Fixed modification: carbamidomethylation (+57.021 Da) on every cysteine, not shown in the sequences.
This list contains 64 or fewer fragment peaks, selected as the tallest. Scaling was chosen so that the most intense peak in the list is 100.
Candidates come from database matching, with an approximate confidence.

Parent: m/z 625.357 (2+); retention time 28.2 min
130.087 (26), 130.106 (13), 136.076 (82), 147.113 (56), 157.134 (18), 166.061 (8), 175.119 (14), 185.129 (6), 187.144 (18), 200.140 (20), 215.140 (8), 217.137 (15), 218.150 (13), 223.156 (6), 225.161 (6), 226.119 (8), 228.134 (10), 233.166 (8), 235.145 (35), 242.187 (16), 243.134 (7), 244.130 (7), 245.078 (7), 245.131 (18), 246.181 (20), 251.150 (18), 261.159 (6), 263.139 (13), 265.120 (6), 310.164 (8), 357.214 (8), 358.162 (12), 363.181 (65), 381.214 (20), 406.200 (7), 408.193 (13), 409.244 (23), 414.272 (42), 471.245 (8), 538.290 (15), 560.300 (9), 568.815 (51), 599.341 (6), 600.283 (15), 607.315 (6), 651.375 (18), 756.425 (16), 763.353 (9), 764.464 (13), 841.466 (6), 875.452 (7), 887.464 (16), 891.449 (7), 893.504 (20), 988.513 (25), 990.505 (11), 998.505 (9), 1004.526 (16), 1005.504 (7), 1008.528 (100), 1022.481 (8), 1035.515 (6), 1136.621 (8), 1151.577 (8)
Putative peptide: LKDEILEYVK
How sure: confident
Chemical formula: C58H96N12O18
Theoretical neutral mass: 1248.6966 Da
Bonds covered: 9 of 9
Stretches of unproven order: none
Explained peaks: y8 1008.528, imm Y 136.076, y1 147.113, y9++ 568.815, y1-NH3 130.087, y3 409.244, y2 246.181, y7 893.504, y5 651.375, b2 242.187, b8 1004.526, y4 538.290, y6 764.464, int DEI 358.162, y8-H2O 990.505, y9-NH3++ 560.300, int DEIL 471.245, int EI-CO 215.140, b3 357.214, y9 1136.621, int DE 245.078, int LEY 406.200, int KD 244.130, int EI 243.134, b5 599.341, b7 841.466, b2-NH3 225.161
Likely co-fragmented peptide: VYTMNLDPAVK (2+), giving b2 263.139, y4 414.272, y7 756.425, y8 887.464, y9 988.513, y10 1151.577

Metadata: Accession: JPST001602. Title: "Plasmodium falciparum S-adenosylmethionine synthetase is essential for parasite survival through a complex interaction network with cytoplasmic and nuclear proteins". Sample conditions: organism: Plasmodium falciparum; strain: NF54; extract: streptavidin pull-down of biotinylated proteins; method: nanoLC-MS/MS Orbitrap Exploris 480 DDA positive mode. Protease used: trypsin. Ion dissociation was performed by HCD.